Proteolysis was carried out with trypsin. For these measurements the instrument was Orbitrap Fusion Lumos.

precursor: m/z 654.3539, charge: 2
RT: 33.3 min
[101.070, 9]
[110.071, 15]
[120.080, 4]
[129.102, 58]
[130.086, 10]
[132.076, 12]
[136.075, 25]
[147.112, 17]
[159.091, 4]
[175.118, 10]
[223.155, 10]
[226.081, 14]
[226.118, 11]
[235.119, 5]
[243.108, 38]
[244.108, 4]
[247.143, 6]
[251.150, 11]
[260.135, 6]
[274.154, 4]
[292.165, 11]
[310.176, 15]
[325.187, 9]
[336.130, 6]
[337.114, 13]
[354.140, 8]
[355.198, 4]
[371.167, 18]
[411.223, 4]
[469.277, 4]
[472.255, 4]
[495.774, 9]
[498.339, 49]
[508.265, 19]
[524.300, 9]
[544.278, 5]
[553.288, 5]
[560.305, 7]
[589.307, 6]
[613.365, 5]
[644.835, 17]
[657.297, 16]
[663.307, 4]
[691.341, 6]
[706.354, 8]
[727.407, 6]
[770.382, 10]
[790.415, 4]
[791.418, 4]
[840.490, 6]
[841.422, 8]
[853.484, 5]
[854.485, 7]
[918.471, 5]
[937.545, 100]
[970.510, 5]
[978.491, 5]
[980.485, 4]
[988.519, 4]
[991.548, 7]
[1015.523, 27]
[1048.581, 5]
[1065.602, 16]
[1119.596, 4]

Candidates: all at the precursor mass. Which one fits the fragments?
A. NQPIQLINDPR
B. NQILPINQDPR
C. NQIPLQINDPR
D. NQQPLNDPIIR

D
Count the b and y ions that match: 4 for A, 4 for B, 3 for C and 10 for D.

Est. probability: 0.99
Peak identities:
immonium Q	101.070
y1	175.118
b2-NH3	226.081
b2	243.108
int(PLN)	325.187
b3-NH3	354.140
y6-H2O 2+	355.198
b3	371.167
y8 2+	469.277
y4	498.339
y9-H2O 2+	524.300
y5	613.365
y6	727.407
y7	840.490
y8	937.545
y9-NH3	1048.581
y9	1065.602
Further peaks fit a co-eluting peptide: KYPQVFAYYK (2+, m/z 653.84): y1 147.112, b2 292.165, y2 310.176, y4 544.278, y5 691.341, y6 790.415, y7 918.471, y8 1015.523